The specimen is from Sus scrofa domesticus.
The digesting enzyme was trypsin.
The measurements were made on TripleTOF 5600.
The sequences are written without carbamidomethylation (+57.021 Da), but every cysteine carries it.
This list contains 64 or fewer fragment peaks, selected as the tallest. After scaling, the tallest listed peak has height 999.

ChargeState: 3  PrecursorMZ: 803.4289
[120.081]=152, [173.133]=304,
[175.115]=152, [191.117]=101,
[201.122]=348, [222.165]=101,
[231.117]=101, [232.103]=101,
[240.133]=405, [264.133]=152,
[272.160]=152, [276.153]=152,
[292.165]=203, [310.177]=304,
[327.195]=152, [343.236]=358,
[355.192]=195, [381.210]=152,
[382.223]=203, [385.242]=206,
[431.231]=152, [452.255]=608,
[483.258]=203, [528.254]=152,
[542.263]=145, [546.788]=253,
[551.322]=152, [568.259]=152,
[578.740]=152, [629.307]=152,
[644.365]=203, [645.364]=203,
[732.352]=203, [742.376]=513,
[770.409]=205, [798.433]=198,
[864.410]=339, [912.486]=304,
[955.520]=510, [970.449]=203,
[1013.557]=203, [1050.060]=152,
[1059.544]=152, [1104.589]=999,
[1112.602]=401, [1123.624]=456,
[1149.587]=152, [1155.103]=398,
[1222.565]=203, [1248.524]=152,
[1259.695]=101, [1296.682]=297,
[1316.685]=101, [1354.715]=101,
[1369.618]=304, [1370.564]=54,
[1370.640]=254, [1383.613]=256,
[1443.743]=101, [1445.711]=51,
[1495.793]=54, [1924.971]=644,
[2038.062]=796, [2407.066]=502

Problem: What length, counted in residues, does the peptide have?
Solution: Residues: 22.

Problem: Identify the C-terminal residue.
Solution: Lysine [K].

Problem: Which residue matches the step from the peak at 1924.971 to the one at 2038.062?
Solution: Observed difference: 113.091. Matching residue: leucine or isoleucine (L/I). Residue mass: 113.084.

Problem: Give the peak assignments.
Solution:
- y2+, 310.177
- y3+, 381.210
- y4+, 452.255
- y5+, 551.322
- y8+, 955.520
- y9++, 546.788
- y10+, 1149.587
- y11+, 1296.682
- y17+, 1924.971
- y18+, 2038.062
- y20++, 1104.589
- y21++, 1155.103
- y21+++, 770.409
- b2+, 201.122
- b11+, 1112.602
- b12+, 1259.695
- b13+, 1316.685
- b20++, 1050.060
- y2-H2O+, 292.165
- b3-H2O+, 240.133
- internal-TGI, 272.160
- immonium F, 120.081

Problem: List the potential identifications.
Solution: VTGIITQGARDFGHIQYVAAYK
Assignment confidence: 98%